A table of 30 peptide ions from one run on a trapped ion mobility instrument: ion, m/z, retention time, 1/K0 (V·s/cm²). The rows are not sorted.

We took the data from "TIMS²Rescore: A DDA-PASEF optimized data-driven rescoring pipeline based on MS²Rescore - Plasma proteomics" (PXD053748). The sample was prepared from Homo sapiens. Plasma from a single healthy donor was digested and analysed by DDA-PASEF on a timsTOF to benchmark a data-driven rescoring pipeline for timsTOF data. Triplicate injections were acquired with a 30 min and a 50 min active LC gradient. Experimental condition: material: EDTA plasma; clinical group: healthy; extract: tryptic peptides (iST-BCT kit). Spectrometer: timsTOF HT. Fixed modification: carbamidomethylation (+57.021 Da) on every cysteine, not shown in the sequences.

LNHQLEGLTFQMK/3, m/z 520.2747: 24.9 min, 1/K0 0.818
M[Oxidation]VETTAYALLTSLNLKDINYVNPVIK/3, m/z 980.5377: 32.8 min, 1/K0 1.055
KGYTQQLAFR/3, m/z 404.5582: 17.6 min, 1/K0 0.774
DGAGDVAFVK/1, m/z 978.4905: 20.9 min, 1/K0 1.275
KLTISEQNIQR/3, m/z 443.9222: 16.0 min, 1/K0 0.774
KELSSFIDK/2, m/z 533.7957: 17.8 min, 1/K0 0.850
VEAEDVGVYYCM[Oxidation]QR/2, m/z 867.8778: 20.6 min, 1/K0 1.042
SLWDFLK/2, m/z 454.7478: 32.5 min, 1/K0 0.787
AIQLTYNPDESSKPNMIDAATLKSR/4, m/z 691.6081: 24.9 min, 1/K0 0.959
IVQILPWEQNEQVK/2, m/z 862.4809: 29.9 min, 1/K0 1.109
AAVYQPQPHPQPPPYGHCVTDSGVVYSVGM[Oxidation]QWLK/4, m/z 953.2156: 28.0 min, 1/K0 0.984
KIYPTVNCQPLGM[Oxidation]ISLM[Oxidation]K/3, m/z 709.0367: 25.6 min, 1/K0 0.889
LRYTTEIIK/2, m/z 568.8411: 18.8 min, 1/K0 0.892
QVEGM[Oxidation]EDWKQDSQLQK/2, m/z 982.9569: 15.8 min, 1/K0 1.119
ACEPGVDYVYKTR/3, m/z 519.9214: 18.2 min, 1/K0 0.833
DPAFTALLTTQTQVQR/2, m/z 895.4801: 30.2 min, 1/K0 1.162
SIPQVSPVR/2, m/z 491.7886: 19.0 min, 1/K0 0.806
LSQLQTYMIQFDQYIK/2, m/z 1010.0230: 32.5 min, 1/K0 1.182
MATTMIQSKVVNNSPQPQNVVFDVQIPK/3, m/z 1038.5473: 29.8 min, 1/K0 1.070
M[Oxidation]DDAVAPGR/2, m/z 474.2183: 10.0 min, 1/K0 0.777
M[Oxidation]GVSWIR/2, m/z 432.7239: 20.9 min, 1/K0 0.756
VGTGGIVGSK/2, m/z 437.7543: 13.3 min, 1/K0 0.769
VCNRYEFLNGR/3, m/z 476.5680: 18.4 min, 1/K0 0.766
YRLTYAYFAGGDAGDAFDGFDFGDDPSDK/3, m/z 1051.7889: 31.7 min, 1/K0 1.032
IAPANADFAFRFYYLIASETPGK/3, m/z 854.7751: 32.8 min, 1/K0 0.983
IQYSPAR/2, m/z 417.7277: 12.3 min, 1/K0 0.771
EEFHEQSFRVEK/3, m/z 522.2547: 15.8 min, 1/K0 0.788
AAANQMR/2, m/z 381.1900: 6.5 min, 1/K0 0.708
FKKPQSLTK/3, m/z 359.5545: 10.2 min, 1/K0 0.729
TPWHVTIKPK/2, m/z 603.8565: 17.4 min, 1/K0 0.926